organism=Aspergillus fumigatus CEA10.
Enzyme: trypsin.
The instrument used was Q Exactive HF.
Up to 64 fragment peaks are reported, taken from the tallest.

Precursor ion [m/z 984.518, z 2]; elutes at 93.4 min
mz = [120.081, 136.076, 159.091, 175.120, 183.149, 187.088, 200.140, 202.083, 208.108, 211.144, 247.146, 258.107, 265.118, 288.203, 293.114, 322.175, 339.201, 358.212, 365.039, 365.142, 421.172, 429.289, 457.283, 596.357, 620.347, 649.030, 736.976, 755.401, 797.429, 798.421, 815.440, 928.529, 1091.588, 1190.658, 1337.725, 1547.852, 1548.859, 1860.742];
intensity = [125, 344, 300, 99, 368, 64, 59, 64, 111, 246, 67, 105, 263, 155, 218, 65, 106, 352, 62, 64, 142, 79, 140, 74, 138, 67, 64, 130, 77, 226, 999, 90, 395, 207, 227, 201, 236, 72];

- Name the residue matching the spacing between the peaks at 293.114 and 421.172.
  Delta = 128.058; match: glutamine (Q) (residue mass 128.059).

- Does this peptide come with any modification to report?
  No modification to report.

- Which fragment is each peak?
  - 120.081: imm(F)
- 136.076: imm(Y)
- 175.120: y1
- 183.149: int PI-CO
- 211.144: int PI
- 247.146: int FV
- 258.107: int EQ
- 265.118: a2
- 288.203: y2
- 293.114: b2
- 339.201: int QPI
- 358.212: int PIF
- 421.172: b3
- 457.283: int PIFV
- 620.347: int PIFVY
- 797.429: y7-H2O
- 798.421: y7-NH3
- 815.440: y7
- 928.529: y8
- 1091.588: y9
- 1190.658: y10
- 1337.725: y11
- 1547.852: y13
- 1548.859: y13 13C

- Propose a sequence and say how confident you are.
  YEQPIFVYIPPFGELR, almost certain

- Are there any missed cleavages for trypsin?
  No missed sites.